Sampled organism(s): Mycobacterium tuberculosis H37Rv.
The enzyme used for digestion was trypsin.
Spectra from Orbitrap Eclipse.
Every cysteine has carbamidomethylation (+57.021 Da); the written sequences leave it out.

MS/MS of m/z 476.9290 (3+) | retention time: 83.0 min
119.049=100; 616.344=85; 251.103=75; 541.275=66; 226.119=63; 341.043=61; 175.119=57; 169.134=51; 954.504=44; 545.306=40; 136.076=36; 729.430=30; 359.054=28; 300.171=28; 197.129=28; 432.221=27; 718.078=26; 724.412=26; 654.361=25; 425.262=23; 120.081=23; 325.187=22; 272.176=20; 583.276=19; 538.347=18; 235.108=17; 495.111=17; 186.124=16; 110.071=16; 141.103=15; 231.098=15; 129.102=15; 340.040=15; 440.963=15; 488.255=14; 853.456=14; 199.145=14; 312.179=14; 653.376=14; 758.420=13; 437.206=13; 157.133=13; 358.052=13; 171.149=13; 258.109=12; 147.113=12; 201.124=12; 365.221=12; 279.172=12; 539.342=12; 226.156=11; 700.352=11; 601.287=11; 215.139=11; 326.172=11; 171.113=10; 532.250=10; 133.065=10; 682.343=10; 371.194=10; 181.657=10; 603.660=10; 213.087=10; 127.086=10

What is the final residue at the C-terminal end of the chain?
Residue: arginine (R).

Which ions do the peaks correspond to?
175.119 is y1, 432.221 is y3, 545.306 is y4, 616.344 is y5, 729.430 is y6, 365.221 is y6²⁺, 258.109 is b2, 371.194 is b3, 601.287 is b5, 700.352 is b6, 583.276 is b5-H2O, 682.343 is b6-H2O

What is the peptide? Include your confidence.
QEITEVIALQER
ID confidence: 99%
Probable second peptide in the scan: DYPVTEADILHR (3+, m/z 476.91): 312.179 is y2, 425.262 is y3, 538.347 is y4, 653.376 is y5, 724.412 is y6, 853.456 is y7, 954.504 is y8